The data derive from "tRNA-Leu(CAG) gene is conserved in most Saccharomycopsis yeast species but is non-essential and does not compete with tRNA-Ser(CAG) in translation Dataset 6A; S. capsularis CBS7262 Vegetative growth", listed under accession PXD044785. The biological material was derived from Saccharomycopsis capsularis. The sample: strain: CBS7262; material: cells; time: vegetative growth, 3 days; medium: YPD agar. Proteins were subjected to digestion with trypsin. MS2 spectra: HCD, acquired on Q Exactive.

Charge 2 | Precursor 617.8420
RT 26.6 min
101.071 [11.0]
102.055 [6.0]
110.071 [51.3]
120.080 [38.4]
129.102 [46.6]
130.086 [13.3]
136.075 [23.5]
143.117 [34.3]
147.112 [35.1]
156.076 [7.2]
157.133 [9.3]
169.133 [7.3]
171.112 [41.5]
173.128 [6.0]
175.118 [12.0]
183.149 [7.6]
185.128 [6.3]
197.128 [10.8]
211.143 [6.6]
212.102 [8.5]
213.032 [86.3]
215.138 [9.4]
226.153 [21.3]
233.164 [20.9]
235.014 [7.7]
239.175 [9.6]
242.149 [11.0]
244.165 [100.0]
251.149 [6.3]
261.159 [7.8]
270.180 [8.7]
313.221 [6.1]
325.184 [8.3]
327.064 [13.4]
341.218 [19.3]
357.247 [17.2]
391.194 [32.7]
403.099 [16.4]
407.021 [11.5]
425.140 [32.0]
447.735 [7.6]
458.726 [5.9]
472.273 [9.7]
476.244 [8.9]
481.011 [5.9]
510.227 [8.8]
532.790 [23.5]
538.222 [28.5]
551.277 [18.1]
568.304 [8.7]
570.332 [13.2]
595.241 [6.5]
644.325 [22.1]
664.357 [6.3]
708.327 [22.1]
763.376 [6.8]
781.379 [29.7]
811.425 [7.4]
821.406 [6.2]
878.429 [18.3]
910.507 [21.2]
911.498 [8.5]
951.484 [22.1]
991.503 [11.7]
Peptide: VAIGIHGDDIPK
Estimated probability: 99%
Runners-up: nothing close
Calculated mass: 1233.6717 Da
Backbone bonds with an ion: 10 of 11
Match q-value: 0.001
Fragment assignments: 147.112 = y(1)+; 244.165 = y(2)+; 357.247 = y(3)+; 472.273 = y(4)+; 644.325 = y(6)+; 781.379 = y(7)+; 391.194 = y(7)++; 447.735 = y(8)++; 951.484 = y(9)+; 476.244 = y(9)++; 532.790 = y(10)++; 568.304 = y(11)++; 171.112 = b(2)+; 341.218 = b(4)+; 878.429 = b(9)+; 991.503 = b(10)+; 129.102 = y(1)-H2O+; 130.086 = y(1)-NH3+; 226.153 = y(2)-H2O+; 763.376 = y(7)-H2O+; 143.117 = a(2)+; 313.221 = a(4)+; 157.133 = AI-CO internal; 183.149 = IP-CO internal; 185.128 = AI internal; 211.143 = IP internal; 242.149 = AIG internal; 251.149 = IH internal; 425.140 = HGDD internal; 110.071 = Imm-H